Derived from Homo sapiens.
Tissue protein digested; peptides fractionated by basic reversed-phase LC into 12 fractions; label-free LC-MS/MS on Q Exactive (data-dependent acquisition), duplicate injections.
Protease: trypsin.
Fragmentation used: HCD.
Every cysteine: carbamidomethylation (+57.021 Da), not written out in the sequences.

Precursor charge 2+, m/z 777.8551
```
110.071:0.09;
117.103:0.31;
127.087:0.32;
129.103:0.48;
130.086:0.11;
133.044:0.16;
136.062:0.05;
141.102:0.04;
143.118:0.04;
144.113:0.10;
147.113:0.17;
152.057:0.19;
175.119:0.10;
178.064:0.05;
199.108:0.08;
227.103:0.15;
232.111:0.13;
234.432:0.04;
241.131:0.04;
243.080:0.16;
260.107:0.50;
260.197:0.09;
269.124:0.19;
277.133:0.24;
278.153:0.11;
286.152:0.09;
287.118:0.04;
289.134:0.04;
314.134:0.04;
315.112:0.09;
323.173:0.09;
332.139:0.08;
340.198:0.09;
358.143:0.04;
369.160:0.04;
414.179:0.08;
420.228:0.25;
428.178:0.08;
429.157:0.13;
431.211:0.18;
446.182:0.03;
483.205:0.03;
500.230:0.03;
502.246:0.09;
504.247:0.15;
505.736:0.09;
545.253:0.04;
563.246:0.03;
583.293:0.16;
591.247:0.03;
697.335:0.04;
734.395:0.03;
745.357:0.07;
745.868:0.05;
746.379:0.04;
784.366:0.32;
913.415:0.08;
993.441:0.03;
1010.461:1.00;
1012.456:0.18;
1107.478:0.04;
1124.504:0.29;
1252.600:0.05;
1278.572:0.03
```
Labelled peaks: 147.113 = y1, 260.197 = y2, 420.228 = y3, 583.293 = y4, 697.335 = y5, 784.366 = y6, 913.415 = y7, 1010.461 = y8, 505.736 = y8 2+, 1124.504 = y9, 1252.600 = y10, 431.211 = b3, 545.253 = b4, 129.103 = y1-H2O, 130.086 = y1-NH3, 993.441 = y8-NH3, 1107.478 = y9-NH3, 414.179 = b3-NH3, 314.134 = internal PES, 340.198 = internal KNP, 428.178 = internal NPES, 500.230 = internal CKNP, 133.044 = imm C(cam)
Match: [Carbamyl]-VCKNPESNYCLK
Posterior probability: 0.98
Other possibilities: none found
Mass error: -0.6 ppm | Bonds covered: 10 of 11 | From protein: All-trans-retinol dehydrogenase [NAD(+)] ADH1B (ADH1B, P00325) | Protein's organism: Homo sapiens